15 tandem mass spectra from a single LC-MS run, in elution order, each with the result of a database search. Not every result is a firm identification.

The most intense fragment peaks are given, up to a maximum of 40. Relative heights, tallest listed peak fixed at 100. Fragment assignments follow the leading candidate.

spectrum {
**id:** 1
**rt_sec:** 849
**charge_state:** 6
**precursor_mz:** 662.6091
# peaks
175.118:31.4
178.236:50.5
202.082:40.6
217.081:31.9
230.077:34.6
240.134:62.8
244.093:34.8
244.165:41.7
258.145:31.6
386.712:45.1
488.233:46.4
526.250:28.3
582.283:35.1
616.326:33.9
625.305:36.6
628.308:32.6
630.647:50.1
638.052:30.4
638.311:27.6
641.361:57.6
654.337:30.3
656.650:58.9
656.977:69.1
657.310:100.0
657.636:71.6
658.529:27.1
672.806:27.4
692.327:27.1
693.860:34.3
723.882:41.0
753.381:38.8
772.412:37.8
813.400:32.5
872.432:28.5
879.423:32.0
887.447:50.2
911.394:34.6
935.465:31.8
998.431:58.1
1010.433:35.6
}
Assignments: no ion series assigned
Top candidate: unassigned
Neutral mass: 3969.611 Da

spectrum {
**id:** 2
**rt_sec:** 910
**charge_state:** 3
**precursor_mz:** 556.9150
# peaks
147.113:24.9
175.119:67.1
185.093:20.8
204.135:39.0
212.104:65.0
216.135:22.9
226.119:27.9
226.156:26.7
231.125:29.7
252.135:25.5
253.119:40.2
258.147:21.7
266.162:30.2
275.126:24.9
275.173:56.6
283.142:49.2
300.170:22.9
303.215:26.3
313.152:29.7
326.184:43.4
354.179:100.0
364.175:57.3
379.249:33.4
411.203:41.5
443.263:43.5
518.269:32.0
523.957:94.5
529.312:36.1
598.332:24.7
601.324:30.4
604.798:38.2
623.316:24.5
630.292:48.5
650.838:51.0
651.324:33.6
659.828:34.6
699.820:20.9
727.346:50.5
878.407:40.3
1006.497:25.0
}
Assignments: no ion series assigned
Top candidate: none found
Neutral mass: 1667.723 Da

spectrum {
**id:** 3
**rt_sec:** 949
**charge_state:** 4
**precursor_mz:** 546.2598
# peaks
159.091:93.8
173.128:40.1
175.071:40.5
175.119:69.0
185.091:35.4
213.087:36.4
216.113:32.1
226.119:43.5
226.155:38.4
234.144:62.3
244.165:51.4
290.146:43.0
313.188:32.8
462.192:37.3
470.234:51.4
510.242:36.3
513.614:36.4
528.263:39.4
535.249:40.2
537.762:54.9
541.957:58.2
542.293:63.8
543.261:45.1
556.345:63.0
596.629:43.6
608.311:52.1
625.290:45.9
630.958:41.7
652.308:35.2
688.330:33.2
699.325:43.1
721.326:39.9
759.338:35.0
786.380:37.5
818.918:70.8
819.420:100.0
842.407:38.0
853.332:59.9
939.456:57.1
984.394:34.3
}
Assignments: y2 +SK 234.144 | y8 842.407 | y9 +P 939.456 | y9 2+ 470.234 | y13 2+ 721.326 | b2 +SS 175.071 | b14 2+ 699.325
Top candidate: SSVTTAGHHHNNPGSGYMLSK - strong
Modified residues: none; Error: +3.6 ppm; Explained intensity: 17%; Bond coverage: 6 of 20; Neutral mass: 2181.010 Da

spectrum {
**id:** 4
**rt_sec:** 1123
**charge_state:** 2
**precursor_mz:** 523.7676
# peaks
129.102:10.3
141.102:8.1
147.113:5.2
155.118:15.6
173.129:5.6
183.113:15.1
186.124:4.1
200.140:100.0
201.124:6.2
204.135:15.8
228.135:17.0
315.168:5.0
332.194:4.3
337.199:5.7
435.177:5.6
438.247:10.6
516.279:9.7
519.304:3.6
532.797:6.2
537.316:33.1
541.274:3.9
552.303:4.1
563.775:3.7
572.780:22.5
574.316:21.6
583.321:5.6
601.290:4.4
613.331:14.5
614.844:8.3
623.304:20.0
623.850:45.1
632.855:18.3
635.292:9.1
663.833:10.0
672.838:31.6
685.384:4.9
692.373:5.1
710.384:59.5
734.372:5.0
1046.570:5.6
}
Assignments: y1 +K 147.113 | y2 +G 204.135 | y3 +Q 332.194 | b2 +KG 186.124 | b3 +E 315.168 | b6 +GTQ 601.290 | y1-H2O 129.102
Top candidate: KGEGTQNQGK - strong
Modified residues: none; Error: +5.2 ppm; Explained intensity: 8%; Bond coverage: 6 of 9; Neutral mass: 1045.521 Da

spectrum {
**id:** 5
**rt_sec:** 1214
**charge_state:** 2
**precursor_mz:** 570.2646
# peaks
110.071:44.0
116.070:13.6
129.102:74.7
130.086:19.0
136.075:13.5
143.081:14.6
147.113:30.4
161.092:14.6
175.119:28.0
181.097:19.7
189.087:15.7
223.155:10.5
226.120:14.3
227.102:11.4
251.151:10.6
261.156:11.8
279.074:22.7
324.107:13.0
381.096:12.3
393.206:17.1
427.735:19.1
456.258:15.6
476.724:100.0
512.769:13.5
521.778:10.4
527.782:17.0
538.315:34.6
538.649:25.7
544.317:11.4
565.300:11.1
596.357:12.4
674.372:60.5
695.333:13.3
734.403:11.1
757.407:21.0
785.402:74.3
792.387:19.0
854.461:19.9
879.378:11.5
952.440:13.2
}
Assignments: y1 +K 147.113 | y2 +N 261.156 | b2 +HY[+79.9663] 381.096 | b8 879.378 | y1-H2O 129.102 | y1-NH3 130.086 | imm(H) 110.071 | imm(Y) 136.075
Top candidate: HY[+79.9663]GGLTGLNK - weak
Neutral mass: 1138.515 Da

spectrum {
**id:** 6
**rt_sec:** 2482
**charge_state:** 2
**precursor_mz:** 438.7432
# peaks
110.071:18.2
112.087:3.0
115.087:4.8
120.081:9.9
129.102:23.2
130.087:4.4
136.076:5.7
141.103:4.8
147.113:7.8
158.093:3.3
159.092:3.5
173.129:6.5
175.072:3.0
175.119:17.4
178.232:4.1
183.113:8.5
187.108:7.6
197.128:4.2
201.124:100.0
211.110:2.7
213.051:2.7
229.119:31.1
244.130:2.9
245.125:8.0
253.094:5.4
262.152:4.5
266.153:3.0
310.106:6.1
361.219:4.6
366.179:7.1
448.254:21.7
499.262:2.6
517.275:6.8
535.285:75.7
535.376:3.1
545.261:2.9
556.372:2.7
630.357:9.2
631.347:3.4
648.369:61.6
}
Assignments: y1 +R 175.119 | y2 +S 262.152 | y3 +V 361.219 | y4 +S 448.254 | y5 +S 535.285 | y6 +L 648.369 | b2 +DL 229.119 | y1-NH3 158.093 | y2-NH3 245.125 | y5-H2O 517.275 | y6-H2O 630.357 | y6-NH3 631.347 | b2-H2O 211.110 | a2 201.124 | internal-SS 175.072 | internal-SV 187.108 | imm(R-NH3) 112.087
Top candidate: DLLSSVSR - very strong
Modified residues: none; Error: +0.7 ppm; Explained intensity: 72%; Bond coverage: 6 of 7; Neutral mass: 875.472 Da

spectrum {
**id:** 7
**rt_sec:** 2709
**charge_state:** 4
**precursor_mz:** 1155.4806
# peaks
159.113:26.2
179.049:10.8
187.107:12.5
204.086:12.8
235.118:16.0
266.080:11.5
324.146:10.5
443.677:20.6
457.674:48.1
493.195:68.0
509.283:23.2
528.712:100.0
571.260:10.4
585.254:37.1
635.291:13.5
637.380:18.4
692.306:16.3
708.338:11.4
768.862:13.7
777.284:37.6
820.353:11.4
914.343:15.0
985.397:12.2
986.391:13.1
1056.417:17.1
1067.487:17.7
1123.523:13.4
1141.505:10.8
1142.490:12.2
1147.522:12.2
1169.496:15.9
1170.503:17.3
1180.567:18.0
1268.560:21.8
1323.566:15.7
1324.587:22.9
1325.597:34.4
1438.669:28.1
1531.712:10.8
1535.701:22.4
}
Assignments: no ion series assigned
Top candidate: no confident match
Neutral mass: 4617.893 Da

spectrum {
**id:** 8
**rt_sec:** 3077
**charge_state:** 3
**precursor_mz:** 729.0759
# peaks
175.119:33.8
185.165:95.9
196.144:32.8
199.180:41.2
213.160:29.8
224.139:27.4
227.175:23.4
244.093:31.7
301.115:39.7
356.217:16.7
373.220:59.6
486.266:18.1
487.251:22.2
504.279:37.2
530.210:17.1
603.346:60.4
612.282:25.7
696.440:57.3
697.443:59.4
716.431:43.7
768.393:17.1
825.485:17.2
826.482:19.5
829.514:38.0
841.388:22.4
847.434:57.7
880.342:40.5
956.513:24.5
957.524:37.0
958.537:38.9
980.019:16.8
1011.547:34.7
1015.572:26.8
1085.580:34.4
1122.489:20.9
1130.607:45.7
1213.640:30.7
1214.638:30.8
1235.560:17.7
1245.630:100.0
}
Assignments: no ion series assigned
Top candidate: unidentified
Neutral mass: 2184.206 Da
Some peaks fit a peptide that may have been co-isolated: VLDDGELLVQQTK, 2+, precursor 729.40. Ions: b2 213.160 | y4 504.279 | y5 603.346 | y6 716.431 | y7 829.514 | y9 1015.572 | y10 1130.607 | y11 1245.630

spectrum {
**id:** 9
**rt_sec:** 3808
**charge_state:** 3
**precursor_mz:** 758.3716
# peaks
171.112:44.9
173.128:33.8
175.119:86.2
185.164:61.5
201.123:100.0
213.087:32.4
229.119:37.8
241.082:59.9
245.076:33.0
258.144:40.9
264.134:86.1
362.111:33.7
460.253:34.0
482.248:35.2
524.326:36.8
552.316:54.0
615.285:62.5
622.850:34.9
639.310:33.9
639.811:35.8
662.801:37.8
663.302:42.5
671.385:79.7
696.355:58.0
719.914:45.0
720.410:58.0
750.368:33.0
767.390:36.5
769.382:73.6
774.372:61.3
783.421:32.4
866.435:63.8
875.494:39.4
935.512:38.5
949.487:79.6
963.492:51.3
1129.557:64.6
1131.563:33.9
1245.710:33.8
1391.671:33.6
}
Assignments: no ion series assigned
Top candidate: unknown
Neutral mass: 2272.093 Da

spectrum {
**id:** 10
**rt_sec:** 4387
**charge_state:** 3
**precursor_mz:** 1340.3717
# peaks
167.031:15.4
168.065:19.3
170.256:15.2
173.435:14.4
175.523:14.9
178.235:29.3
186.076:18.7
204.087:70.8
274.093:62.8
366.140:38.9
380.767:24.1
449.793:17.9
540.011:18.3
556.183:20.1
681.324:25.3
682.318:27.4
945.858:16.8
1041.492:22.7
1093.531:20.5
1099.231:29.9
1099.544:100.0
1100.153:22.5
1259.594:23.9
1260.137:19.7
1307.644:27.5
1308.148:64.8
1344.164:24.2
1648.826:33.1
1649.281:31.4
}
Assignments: no ion series assigned
Top candidate: unassigned
Neutral mass: 4018.093 Da

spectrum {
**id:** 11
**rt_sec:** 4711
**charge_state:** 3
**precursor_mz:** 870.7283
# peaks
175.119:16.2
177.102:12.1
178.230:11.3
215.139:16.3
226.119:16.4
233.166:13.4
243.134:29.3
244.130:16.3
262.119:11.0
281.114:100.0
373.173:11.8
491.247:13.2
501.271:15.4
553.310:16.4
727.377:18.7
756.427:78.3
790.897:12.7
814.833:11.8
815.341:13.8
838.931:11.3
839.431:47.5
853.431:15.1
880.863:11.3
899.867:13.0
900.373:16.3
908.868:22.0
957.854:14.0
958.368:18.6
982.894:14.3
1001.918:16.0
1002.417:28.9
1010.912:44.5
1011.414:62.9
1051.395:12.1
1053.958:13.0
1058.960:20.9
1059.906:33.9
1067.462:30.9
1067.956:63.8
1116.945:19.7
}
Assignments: no ion series assigned
Top candidate: unknown
Neutral mass: 2609.163 Da

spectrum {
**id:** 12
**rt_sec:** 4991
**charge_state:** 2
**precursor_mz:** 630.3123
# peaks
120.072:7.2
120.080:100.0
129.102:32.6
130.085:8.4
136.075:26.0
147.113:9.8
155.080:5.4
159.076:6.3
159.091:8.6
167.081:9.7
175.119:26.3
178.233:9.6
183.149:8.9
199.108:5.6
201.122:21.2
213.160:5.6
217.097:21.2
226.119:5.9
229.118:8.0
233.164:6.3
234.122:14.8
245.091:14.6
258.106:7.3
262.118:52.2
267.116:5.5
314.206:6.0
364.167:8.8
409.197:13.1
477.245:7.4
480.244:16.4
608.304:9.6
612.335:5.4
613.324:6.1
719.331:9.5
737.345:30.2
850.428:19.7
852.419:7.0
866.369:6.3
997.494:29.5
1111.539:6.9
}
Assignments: no ion series assigned
Top candidate: unassigned
Neutral mass: 1258.610 Da
Some peaks fit a peptide that may have been co-isolated: FNFLEQAFDK, 2+, precursor 629.81. Ions: y1 147.113 | b2 262.118 | y4 480.244 | y5 608.304 | y6 737.345 | y7 850.428 | y8 997.494 | y9 1111.539

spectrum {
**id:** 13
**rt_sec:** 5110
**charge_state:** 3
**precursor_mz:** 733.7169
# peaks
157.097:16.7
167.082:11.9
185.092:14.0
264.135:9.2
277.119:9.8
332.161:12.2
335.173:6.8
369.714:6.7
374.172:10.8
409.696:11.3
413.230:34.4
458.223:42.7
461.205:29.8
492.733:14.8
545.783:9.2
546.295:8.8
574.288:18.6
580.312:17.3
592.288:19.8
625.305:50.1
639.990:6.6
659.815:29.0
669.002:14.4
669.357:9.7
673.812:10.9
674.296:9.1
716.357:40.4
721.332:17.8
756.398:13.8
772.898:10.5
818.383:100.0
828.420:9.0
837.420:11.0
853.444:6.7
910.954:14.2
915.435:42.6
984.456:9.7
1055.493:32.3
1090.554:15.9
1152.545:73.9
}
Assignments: y10 1055.493 | y11 +P 1152.545 | y12 2+ +P 625.305 | y7-NH3 721.332 | y8-NH3 818.383 | y8-NH3 2+ 409.696
Top candidate: LQEGALPQLPPGYPPHSGANR - weak
Neutral mass: 2198.129 Da

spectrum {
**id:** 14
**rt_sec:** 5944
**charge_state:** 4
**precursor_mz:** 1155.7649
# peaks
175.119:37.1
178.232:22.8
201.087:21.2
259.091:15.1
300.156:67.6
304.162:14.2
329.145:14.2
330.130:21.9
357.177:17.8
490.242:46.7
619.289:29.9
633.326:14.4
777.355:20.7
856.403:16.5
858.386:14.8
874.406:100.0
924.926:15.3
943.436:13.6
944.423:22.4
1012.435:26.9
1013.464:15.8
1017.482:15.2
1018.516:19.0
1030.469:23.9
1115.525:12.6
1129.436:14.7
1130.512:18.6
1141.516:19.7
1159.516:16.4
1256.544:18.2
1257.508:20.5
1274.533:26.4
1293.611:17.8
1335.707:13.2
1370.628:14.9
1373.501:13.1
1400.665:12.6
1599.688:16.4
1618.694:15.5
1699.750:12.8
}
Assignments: no ion series assigned
Top candidate: no peptide assigned
Neutral mass: 4619.030 Da

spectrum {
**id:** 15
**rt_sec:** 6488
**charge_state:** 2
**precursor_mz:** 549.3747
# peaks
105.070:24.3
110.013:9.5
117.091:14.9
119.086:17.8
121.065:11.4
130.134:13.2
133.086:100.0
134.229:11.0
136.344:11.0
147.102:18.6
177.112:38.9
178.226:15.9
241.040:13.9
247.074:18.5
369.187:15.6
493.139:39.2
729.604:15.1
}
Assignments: no ion series assigned
Top candidate: not identified
Neutral mass: 1096.735 Da

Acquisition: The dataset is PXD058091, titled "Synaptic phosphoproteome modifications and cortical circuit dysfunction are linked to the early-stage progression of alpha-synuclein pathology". The sample analysed here came from Mus musculus. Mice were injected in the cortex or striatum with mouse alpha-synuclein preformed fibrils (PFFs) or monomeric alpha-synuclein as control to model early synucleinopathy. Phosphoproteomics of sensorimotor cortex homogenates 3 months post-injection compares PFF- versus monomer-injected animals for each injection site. The peptides result from digestion with trypsin. Setup: Orbitrap Fusion Lumos, HCD.